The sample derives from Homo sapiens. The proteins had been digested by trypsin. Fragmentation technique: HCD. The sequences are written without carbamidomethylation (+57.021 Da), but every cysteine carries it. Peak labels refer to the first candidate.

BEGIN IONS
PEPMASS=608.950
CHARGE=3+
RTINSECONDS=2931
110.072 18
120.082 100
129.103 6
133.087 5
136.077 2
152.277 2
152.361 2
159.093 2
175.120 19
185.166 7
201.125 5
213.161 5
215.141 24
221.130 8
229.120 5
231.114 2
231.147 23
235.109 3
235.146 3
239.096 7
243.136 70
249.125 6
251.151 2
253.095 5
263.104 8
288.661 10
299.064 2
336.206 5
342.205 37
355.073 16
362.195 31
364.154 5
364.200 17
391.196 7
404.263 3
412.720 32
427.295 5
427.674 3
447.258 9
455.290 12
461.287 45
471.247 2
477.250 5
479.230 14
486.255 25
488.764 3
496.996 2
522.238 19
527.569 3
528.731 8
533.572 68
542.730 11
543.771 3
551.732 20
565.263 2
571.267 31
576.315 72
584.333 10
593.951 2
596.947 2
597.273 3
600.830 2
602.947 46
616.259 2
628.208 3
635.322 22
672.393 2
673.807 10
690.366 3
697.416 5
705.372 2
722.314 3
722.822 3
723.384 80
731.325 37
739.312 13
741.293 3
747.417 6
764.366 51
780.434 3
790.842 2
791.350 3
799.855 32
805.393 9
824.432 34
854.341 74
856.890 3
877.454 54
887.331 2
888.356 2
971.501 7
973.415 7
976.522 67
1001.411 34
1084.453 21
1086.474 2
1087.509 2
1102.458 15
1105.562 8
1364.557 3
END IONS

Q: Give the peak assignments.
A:
* 175.120 = y(1)
* 404.263 = y(3)
* 461.287 = y(4)
* 231.147 = y(4) 2+
* 576.315 = y(5)
* 288.661 = y(5) 2+
* 723.384 = y(6)
* 362.195 = y(6) 2+
* 824.432 = y(7)
* 412.720 = y(7) 2+
* 971.501 = y(8)
* 486.255 = y(8) 2+
* 543.771 = y(9) 2+
* 673.807 = y(11) 2+
* 731.325 = y(12) 2+
* 799.855 = y(13) 2+
* 533.572 = y(13) 3+
* 571.267 = y(14) 3+
* 364.200 = b(3)
* 479.230 = b(4)
* 739.312 = b(6)
* 854.341 = b(7)
* 427.674 = b(7) 2+
* 1001.411 = b(8)
* 1102.458 = b(9)
* 551.732 = b(9) 2+
* 1364.557 = b(11)
* 705.372 = y(6)-H2O
* 477.250 = y(8)-H2O 2+
* 722.314 = y(12)-H2O 2+
* 790.842 = y(13)-H2O 2+
* 231.114 = b(4)-H2O 2+
* 1084.453 = b(9)-H2O
* 542.730 = b(9)-H2O 2+
* 616.259 = b(10)-H2O 2+
* 336.206 = a(3)
* 973.415 = a(8)
* 602.947 = precursor-H2O 3+
* 221.130 = internal-FT-CO
* 235.109 = internal-DF-CO
* 249.125 = internal-FT
* 251.151 = internal-LH
* 253.095 = internal-HD
* 263.104 = internal-DF
* 364.154 = internal-DFT
* 110.072 = imm. H
* 120.082 = imm. F
* 722.822 = y(12)-H2O 2+ 13C
* 791.350 = y(13)-H2O 2+ 13C

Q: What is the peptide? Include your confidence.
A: [Acetyl]-ALHDMEDFTFDGTKR
P(correct): 99%